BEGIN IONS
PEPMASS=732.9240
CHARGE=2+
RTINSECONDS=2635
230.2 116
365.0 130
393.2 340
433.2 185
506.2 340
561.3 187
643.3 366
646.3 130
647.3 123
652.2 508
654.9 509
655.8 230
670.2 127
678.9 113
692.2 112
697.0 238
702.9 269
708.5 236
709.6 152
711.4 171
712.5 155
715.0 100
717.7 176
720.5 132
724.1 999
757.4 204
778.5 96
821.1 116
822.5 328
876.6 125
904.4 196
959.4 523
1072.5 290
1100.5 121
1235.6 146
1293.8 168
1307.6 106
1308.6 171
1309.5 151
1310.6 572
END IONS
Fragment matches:
ion	m/z
y2 +GK(tmt)	433.2
y3 +Q	561.3
y4 +F	708.5
y5 +N	822.5
y6 +H	959.4
y7 +L	1072.5
b1 +(tmt)-Y	393.2
b2 +L	506.2
b3 +H	643.3
b4 +N	757.4
b5 +F	904.4
p-H2O^2	724.1
Proposed sequence: (tmt)-YLHNFQGK(tmt) (confidence 99%)
Mods: a TMT 6/10/11-plex tag on the N-terminus and a TMT 6/10/11-plex tag on K8; Theoretical neutral mass: 1463.8291 Da; Precursor mass error: +3.0 ppm; Share of listed intensity explained: 44%; Bond coverage: 6 of 7; From protein: Histone acetyltransferase KAT7 (KAT7, O95251); Residues: 530-537; Species: Homo sapiens; Residues the ladder does not order: G7-K8

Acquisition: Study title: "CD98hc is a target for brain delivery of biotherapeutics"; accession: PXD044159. This sample is of Homo sapiens origin. The protease here was trypsin. For these measurements the instrument was Orbitrap Fusion and fragmentation was done by CID. MS2 resolution: low (0.5 m/z tolerance).